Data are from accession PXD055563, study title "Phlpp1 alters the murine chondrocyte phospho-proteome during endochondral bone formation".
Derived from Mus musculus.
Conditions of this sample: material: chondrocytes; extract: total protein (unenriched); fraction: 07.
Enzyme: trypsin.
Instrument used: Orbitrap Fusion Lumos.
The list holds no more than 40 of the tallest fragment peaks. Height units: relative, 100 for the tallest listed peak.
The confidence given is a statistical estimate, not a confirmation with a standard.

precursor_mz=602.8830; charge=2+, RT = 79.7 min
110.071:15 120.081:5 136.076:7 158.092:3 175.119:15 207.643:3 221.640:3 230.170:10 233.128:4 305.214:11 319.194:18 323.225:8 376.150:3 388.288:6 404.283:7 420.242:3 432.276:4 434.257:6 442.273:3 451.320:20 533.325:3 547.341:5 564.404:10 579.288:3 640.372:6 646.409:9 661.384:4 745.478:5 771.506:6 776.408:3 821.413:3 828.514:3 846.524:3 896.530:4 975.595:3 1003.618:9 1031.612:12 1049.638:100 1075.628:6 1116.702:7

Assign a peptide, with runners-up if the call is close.
[TMTpro]-ELVVTIAR
Certainty: 0.99
Close rivals: none

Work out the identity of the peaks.
175.12 is y1 +R; 771.51 is y7; 434.26 is b1 +[TMTpro]-E; 547.34 is b2 +L; 646.41 is b3 +V; 745.48 is b4 +V; 846.52 is b5 +T; 158.09 is y1-NH3; 442.27 is y4-H2O; 221.64 is y4-H2O 2+; 828.51 is b5-H2O; 305.21 is tag ion

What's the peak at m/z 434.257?
m/z 434.257 corresponds to b1, i.e. the first residue (E), charge 1+.

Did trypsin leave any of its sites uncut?
There are none.

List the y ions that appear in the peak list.
y1 and y7.